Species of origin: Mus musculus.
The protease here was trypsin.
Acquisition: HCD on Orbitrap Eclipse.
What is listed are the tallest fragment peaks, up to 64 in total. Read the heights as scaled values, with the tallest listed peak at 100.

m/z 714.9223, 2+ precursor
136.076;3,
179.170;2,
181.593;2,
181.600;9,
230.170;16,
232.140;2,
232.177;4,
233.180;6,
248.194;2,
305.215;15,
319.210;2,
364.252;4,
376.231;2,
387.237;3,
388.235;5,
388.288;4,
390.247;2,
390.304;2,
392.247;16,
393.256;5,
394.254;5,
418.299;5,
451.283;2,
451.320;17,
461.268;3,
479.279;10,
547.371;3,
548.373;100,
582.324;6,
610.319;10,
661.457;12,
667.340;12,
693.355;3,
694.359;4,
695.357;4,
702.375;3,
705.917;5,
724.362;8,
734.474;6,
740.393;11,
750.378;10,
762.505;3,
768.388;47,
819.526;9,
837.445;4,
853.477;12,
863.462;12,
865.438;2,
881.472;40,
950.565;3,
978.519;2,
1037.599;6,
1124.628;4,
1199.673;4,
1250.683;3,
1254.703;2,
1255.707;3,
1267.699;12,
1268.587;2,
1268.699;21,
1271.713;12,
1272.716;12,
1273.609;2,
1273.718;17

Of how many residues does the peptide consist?
The peptide is 8 residues long.

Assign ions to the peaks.
mz,ion
451.320,y_1 +K(+304.21)
548.373,y_2 +P
661.457,y_3 +L
762.505,y_4 +T
819.526,y_5 +G
950.565,y_6 +M
1037.599,y_7 +S
392.247,b_1 +(+304.21)-S
479.279,b_2 +S
610.319,b_3 +M
667.340,b_4 +G
768.388,b_5 +T
881.472,b_6 +L
978.519,b_7 +P
461.268,b_2-H2O
750.378,b_5-H2O
863.462,b_6-H2O
364.252,a_1
451.283,a_2
582.324,a_3
740.393,a_5
853.477,a_6
705.917,precursor-H2O²⁺
305.215,intact tag
393.256,b_1 13C

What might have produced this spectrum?
(+304.21)-SSMGTLPK(+304.21)
Probability: 0.99

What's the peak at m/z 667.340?
m/z 667.340 is assigned as b_4, that is, the first 4 residues (SSMG), charge 1+.

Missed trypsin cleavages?
No missed sites.

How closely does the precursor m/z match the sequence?
The calculated m/z is 714.9224, so the error is -0.2 ppm.

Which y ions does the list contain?
y1, y2, y3, y4, y5, y6 and y7.